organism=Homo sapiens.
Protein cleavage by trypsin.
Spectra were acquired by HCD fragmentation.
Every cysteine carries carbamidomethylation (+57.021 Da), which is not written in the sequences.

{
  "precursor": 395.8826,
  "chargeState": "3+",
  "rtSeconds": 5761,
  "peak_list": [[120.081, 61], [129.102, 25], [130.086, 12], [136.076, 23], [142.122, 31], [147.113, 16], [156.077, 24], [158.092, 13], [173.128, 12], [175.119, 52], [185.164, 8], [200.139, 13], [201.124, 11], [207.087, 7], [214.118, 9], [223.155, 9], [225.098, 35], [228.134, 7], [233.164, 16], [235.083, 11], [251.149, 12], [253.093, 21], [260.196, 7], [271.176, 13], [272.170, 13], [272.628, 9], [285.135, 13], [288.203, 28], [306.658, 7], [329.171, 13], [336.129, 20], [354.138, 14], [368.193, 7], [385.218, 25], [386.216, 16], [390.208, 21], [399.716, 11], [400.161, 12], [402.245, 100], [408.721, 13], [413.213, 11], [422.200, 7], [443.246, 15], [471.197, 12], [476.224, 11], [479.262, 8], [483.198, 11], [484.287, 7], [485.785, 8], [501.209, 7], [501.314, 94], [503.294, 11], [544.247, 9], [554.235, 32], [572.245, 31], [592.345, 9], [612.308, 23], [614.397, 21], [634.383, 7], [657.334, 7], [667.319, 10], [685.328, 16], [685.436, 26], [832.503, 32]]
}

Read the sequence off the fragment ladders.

Precursor: m/z 395.8826; charge: 3+; neutral mass: 1184.626 Da.

Reading from the C-terminal end, the y series starts at water plus a proton (19.018):
y1 175.119: +156.101 = R
y2 288.203: +113.084 = L/I
y3 402.245: +114.042 = N
y4 501.314: +99.069 = V
y5 614.397: +113.083 = L/I
y6 685.436: +71.039 = A
y7 832.503: +147.067 = F
From the final y ion to the full peptide (MH+): 353.13 = an unassigned stretch

Beginning at a proton (1.007), read the b ions from the N-terminus:
b(n) 354.138: +353.131 = an unassigned stretch
b(n) 501.209: +147.071 = F
b(n) 572.245: +71.036 = A
b(n) 685.328: +113.083 = L/I

Partial sequence: {353.131}FALVNLR. L = Leu or Ile.

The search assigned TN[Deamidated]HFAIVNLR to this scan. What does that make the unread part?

Gap 353.131 -> TN[Deamidated]H (353.134)
Calculated mass 1184.630 Da; observed 1184.626 Da.

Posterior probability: 0.99
Peak annotations:
| m/z | ion |
|---|---|
| 120.081 | immonium F |
| 158.092 | y1-17 |
| 175.119 | y1 |
| 200.139 | int. NL-28 |
| 214.118 | int. VN |
| 225.098 | int. N[Deamidated]H-28 |
| 228.134 | int. NL |
| 253.093 | int. N[Deamidated]H |
| 271.176 | y2-17 |
| 285.135 | int. HF |
| 288.203 | y2 |
| 336.129 | b3-18 |
| 354.138 | b3 |
| 385.218 | y3-17 |
| 390.208 | parent-17(3+) |
| 400.161 | int. N[Deamidated]HF |
| 402.245 | y3 |
| 471.197 | int. N[Deamidated]HFA |
| 483.198 | b4-18 |
| 484.287 | y4-17 |
| 501.209 | b4 |
| 501.314 | y4 |
| 544.247 | a5 |
| 554.235 | b5-18 |
| 572.245 | b5 |
| 614.397 | y5 |
| 657.334 | a6 |
| 667.319 | b6-18 |
| 685.328 | b6 |
| 685.436 | y6 |
| 832.503 | y7 |